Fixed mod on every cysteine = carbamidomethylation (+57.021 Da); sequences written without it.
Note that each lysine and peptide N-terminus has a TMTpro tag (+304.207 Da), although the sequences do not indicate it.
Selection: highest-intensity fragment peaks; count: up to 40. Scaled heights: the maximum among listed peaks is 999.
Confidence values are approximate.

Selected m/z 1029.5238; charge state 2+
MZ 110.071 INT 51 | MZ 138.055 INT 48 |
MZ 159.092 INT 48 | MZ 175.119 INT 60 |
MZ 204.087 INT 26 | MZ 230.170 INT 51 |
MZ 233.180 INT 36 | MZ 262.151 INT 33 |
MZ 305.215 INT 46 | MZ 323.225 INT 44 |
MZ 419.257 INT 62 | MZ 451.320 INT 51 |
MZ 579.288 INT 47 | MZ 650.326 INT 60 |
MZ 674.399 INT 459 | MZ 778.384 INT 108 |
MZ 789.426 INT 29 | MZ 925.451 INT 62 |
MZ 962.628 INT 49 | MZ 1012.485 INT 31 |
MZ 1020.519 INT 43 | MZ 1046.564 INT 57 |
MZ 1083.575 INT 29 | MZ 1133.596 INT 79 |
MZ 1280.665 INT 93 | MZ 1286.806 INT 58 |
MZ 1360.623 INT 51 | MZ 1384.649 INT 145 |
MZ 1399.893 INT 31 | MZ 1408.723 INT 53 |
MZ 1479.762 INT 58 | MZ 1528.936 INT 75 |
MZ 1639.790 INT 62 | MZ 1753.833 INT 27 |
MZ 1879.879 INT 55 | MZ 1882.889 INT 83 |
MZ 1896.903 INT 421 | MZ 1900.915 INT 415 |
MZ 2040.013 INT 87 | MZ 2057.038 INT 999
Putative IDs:
1. NCAQFSGSLDWLISR: 99%
Mass error: +0.3 ppm
Intensity explained: 38%
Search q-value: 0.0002
Observed mass: 2057.033 Da
Fragment annotation:
imm(W)	159.092
y1	175.119
y2	262.151
whole tag	305.215
b1	419.257
b2	579.288
b3	650.326
y5	674.399
b4	778.384
y6	789.426
b5	925.451
b6	1012.485
precursor-H2O^2	1020.519
y9	1046.564
y10	1133.596
y11	1280.665
b10	1384.649
y12	1408.723
y13	1479.762
y14	1639.790

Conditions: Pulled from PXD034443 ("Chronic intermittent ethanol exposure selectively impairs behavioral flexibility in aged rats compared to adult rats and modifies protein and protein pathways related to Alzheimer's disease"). The biological source of the sample is Rattus norvegicus. Sample conditions: material: hippocampus; time: aged (70 weeks old at start); tmt mix: ethanol gavage and water gavage rats; fraction: 10. Enzyme used for proteolysis: trypsin. Measurements were performed with Q Exactive HF as the instrument.